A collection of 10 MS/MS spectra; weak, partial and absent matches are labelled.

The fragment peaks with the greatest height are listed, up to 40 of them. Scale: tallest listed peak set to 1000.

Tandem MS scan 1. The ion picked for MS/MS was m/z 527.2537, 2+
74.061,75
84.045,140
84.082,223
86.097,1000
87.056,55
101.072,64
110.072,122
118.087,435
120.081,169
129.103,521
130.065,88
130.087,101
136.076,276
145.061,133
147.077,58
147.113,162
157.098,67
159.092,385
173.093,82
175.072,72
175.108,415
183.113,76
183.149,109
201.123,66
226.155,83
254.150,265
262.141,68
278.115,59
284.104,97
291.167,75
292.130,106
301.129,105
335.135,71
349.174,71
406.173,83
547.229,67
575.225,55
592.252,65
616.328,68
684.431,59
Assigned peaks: 118.09 (y1 +V); 175.11 (y2 +G); 262.14 (y3 +S); 349.17 (y4 +S); 301.13 (b2 +WN); 592.25 (b5 +YGA); 157.10 (y2-H2O); 284.10 (b2-NH3); 575.23 (b5-NH3); 145.06 (internal SG); 147.08 (internal SS-CO); 175.07 (internal SS); 183.11 (internal LS-H2O); 201.12 (internal LS); 278.12 (internal NY); 292.13 (internal YGA); 335.14 (internal NYG); 406.17 (internal NYGA); 86.10 (imm L/I); 87.06 (imm N); 136.08 (imm Y); 159.09 (imm W)
Likeliest peptide: WNYGALSSGV
Probability correct: 99%
Also possible: none in contention

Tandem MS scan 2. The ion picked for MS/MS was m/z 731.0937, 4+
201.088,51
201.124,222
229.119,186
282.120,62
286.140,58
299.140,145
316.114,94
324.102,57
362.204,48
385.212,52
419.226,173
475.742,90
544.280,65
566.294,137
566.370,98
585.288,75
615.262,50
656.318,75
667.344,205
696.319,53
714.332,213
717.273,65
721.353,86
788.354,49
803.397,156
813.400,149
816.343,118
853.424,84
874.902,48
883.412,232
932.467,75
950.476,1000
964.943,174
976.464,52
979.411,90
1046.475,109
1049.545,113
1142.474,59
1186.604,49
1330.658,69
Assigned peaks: 362.20 (y4); 419.23 (y5 +G); 566.29 (y6 +F); 667.34 (y7 +T); 853.42 (y8 +W); 950.48 (y9 +P); 475.74 (y9²⁺); 1049.55 (y10 +V); 1186.60 (y11 +H); 229.12 (b2 +VE); 714.33 (b7); 813.40 (b8 +V); 976.46 (b9 +Y); 932.47 (y9-H2O); 585.29 (y11-NH3²⁺); 696.32 (b7-H2O); 201.12 (a2); 201.09 (internal EA); 286.14 (internal DLG); 316.11 (internal AED); 324.10 (internal YC[Carbamidomethyl]); 385.21 (internal DLGV)
Likeliest peptide: VEAEDLGVYYC[Carbamidomethyl]FQASHVPWTFGGGTK isolated at M+3
Probability correct: 90%
Also possible: none in contention

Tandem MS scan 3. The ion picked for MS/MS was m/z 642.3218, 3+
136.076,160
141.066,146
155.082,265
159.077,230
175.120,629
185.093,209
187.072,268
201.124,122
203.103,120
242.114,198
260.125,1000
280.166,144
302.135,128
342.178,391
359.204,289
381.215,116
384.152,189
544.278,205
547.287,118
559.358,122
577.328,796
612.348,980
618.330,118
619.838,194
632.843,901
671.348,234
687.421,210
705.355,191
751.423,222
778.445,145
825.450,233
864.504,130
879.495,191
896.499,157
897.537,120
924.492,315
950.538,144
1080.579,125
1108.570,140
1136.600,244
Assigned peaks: 778.45 (y6); 879.50 (y7 +T); 950.54 (y8 +A); 1136.60 (y10 +DA); 618.33 (y11²⁺ +V); 187.07 (b2 +GE); 381.22 (y6-NH3²⁺); 159.08 (a2); 260.13 (a3); 302.14 (internal TEA)
Likeliest peptide: GETTTEAVDAATAEK[Carbamidomethyl]VFK
Probability correct: 30%
Also possible: GETTTEAVDAATAE[Carbamidomethyl]KVFK (confidence 5%); another sequence or form (confidence 65%)

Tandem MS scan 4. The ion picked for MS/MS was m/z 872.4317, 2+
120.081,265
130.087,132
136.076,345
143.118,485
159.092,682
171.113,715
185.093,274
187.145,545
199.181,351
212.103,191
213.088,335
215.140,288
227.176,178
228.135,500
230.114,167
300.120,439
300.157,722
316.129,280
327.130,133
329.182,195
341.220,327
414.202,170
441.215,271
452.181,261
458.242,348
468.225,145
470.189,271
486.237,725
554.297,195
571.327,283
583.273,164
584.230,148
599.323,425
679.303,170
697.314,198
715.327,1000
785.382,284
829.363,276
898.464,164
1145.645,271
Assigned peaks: 171.11 (b2 +GL); 300.16 (b3 +E); 486.24 (b4 +W); 599.32 (b5 +I); 785.38 (b7 +GE); 898.46 (b8 +I); 228.14 (y2-H2O); 329.18 (y3-H2O); 715.33 (y7-NH3); 829.36 (y8-NH3); 468.23 (b4-H2O); 143.12 (a2); 458.24 (a4); 571.33 (a5); 187.15 (internal TI-CO); 212.10 (internal NP); 215.14 (internal TI); 316.13 (internal EW); 414.20 (internal GEIN); 159.09 (imm W)
Likeliest peptide: GLEWIGEINPNSSTIN
Probability correct: 85%
Also possible: another sequence or form (confidence 15%)

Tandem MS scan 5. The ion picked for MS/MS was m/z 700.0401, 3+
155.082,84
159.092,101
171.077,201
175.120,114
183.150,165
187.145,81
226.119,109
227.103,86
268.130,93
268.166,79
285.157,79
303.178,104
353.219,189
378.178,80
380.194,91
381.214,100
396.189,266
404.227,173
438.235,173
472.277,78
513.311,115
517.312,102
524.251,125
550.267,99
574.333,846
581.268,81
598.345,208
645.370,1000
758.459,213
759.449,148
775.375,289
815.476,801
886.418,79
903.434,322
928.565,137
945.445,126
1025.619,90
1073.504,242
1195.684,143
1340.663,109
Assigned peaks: no ion series assigned
Likeliest peptide: unidentified

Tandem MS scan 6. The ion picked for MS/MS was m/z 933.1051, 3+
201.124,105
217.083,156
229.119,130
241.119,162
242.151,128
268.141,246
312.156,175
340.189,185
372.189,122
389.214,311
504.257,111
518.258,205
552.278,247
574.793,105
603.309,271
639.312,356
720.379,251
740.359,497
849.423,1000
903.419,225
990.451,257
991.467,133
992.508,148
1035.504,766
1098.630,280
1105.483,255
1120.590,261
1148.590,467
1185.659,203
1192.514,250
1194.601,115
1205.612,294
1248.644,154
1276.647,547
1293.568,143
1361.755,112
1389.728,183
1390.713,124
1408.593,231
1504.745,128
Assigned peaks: 268.14 (b2 +Q[Ammonia-loss]R); 720.38 (b7); 849.42 (b8 +E); 1035.50 (b9 +W); 518.26 (b9²⁺); 1148.59 (b10 +I); 574.79 (b10²⁺); 1205.61 (b11 +G); 603.31 (b11²⁺); 372.19 (y3-H2O); 1120.59 (a10)
Likeliest peptide: Q[Ammonia-loss]RPGQGLEWIGMIHPDSGSTNYNEK
Probability correct: 25%
Also possible: QRPGQ[Ammonia-loss]GLEWIGMIHPDSGSTNYNEK (confidence 10%); another sequence or form (confidence 65%)

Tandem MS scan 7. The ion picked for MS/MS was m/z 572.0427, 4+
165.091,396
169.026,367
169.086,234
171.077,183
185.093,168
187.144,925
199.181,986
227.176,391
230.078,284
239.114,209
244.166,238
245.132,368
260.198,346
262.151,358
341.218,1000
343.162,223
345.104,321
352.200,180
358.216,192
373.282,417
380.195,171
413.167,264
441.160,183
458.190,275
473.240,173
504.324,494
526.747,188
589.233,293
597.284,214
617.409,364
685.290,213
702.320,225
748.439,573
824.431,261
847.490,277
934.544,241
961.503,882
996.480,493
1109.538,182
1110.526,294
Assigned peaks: 260.20 (y2 +IK); 373.28 (y3 +L); 187.14 (y3²⁺); 504.32 (y4 +M); 617.41 (y5 +I); 961.50 (y8 +DND); 227.18 (b2 +II); 824.43 (b7); 996.48 (b9 +N[Deamidated]G); 1110.53 (b10 +N); 597.28 (b11-H2O²⁺); 199.18 (a2); 230.08 (internal DN); 239.11 (internal TH); 245.13 (internal IM); 343.16 (internal LDN); 345.10 (internal DND); 352.20 (internal ITH); 358.22 (internal IML); 458.19 (internal LDND)
Likeliest peptide: IITHPN[Deamidated]FN[Deamidated]GNTLDNDIMLIK
Probability correct: 75%
Also possible: another sequence or form (confidence 25%)

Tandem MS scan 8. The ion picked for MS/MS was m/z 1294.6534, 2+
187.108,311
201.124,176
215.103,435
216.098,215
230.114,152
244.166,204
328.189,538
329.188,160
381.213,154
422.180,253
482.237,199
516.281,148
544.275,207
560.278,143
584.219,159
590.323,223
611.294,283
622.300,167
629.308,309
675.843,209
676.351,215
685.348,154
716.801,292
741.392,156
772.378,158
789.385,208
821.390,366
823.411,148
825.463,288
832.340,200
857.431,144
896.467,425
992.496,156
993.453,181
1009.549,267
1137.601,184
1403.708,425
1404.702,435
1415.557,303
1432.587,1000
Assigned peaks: 422.18 (y3 +SC[Carbamidomethyl]R); 622.30 (y5 +SI); 821.39 (y7 +QA); 993.45 (y9 +GD); 215.10 (b2 +DV); 328.19 (b3 +L); 560.28 (b5 +MT); 789.39 (b7 +QT); 187.11 (a2)
Likeliest peptide: DVLMTQTPLSLPVSLGDQASISC[Carbamidomethyl]R
Probability correct: 85%
Also possible: DIVMTQTPLSLPVSLGDQASISC[Carbamidomethyl]R (confidence 5%)

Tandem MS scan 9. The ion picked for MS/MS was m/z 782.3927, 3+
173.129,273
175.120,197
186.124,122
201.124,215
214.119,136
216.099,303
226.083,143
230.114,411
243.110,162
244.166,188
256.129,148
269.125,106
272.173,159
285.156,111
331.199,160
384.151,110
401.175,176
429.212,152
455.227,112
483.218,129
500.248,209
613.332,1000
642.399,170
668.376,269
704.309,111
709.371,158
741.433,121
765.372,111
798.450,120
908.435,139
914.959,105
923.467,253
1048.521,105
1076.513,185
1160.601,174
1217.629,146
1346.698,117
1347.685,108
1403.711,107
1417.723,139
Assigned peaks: no ion series assigned
Likeliest peptide: unidentified

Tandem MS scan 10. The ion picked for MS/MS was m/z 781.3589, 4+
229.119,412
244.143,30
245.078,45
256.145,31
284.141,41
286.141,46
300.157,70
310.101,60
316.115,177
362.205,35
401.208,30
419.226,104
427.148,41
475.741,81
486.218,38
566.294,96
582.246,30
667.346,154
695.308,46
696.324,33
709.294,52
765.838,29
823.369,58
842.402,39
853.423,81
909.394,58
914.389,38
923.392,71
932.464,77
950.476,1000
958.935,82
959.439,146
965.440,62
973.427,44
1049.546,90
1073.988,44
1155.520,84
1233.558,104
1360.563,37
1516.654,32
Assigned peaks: 362.21 (y4); 419.23 (y5 +G); 566.29 (y6 +F); 667.35 (y7 +T); 1073.99 (y17²⁺); 1155.52 (y18²⁺ +Y); 1233.56 (y20²⁺ +GV); 965.44 (y24³⁺); 229.12 (b2 +VE); 300.16 (b3 +A); 696.32 (b7-H2O); 286.14 (internal DLG); 316.12 (internal AED)
Likeliest peptide: VEAEDLGVYYC[Glutathione]FQGSHVPRTFGGGTK
Probability correct: 25%
Also possible: another sequence or form (confidence 75%)

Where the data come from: Proteolytic enzyme: trypsin. Which instrument and fragmentation? Q Exactive HF and HCD.